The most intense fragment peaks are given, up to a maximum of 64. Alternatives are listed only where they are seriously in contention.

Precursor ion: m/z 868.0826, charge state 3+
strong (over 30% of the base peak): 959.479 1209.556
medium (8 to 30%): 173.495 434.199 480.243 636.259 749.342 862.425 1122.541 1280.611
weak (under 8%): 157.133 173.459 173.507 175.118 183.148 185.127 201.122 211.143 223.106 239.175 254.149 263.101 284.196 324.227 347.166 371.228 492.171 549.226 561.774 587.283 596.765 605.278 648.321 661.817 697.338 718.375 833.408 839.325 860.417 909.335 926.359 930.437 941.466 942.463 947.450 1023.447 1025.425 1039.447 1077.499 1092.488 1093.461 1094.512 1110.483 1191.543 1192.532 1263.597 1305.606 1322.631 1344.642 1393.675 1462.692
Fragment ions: 959.479 [y9] | 1209.556 [b11] | 636.259 [y6] | 480.243 [y9²⁺] | 749.342 [y7] | 1280.611 [y12] | 1122.541 [y10] | 434.199 [y4] | 862.425 [y8] | 1462.692 [b14-H2O] | 1094.512 [b10] | 183.148 [internal-PL-CO] | 211.143 [internal-PL] | 549.226 [y5] | 1322.631 [b12] | 185.127 [b2] | 157.133 [a2] | 561.774 [y10²⁺] | 947.450 [b9] | 833.408 [b8] | 175.118 [y1] | 284.196 [b3] | 718.375 [b7] | 942.463 [y9-H2O 13C] | 941.466 [y9-H2O] | 371.228 [b4] | 1305.606 [b12-NH3] | 1393.675 [b13] | 324.227 [internal-PLI] | 201.122 [internal-IS] | 587.283 [b6-H2O] | 1191.543 [b11-H2O] | 263.101 [internal-FD] | 1077.499 [b10-NH3] | 492.171 [internal-DNFD] | 347.166 [y3] | 1263.597 [y12-NH3]
Ranked matches:
1) ALVSSM[+15.9949]LDNFDIASYPLISDSGDR (firm)
Modified residues: oxidation on M6 | Formula: C112H176N28O41S | Share of listed intensity explained: 85% | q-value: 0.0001 | Neutral mass: 2601.226 Da

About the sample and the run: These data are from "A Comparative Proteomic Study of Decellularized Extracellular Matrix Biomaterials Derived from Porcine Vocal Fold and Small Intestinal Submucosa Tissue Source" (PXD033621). Taxon: Sus scrofa. The protease used was trypsin. Measurements were performed with Orbitrap Fusion as the instrument.